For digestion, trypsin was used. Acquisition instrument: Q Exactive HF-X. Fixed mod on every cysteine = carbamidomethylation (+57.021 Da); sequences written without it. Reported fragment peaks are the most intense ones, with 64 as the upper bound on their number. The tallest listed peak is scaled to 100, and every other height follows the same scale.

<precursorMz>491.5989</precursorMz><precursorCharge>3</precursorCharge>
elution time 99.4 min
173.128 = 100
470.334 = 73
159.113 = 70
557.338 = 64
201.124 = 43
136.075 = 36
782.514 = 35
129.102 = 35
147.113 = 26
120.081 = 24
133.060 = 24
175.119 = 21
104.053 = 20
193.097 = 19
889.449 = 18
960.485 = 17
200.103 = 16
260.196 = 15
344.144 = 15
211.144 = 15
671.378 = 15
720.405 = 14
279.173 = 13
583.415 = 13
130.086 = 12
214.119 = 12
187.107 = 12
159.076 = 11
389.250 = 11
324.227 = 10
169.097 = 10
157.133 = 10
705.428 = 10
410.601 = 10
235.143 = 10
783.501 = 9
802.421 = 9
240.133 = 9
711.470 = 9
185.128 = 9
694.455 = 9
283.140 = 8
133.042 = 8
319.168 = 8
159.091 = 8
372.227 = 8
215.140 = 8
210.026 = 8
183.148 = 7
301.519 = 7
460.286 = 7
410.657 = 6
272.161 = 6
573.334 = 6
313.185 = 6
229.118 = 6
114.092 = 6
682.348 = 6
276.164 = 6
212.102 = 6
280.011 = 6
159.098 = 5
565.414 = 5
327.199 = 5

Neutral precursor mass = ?
1471.775 Da. Working: subtract the proton mass 1.00728 from the m/z, then multiply by 3.

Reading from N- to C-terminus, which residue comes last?
R (arginine).

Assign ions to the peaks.
175.119 → y1
276.164 → y2
389.250 → y3
460.286 → y4
557.338 → y5
279.173 → y5(2+)
889.449 → y8
960.485 → y9
187.107 → b2
671.378 → b8
802.421 → b9
372.227 → y3-NH3
169.097 → b2-H2O
283.140 → b4-H2O
159.113 → a2
214.119 → internal VGG
272.161 → internal IAS
313.185 → internal VGGV
327.199 → internal GGVI
104.053 → M immonium

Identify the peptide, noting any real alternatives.
SVGGVIASMNPALTR
Probability: 99%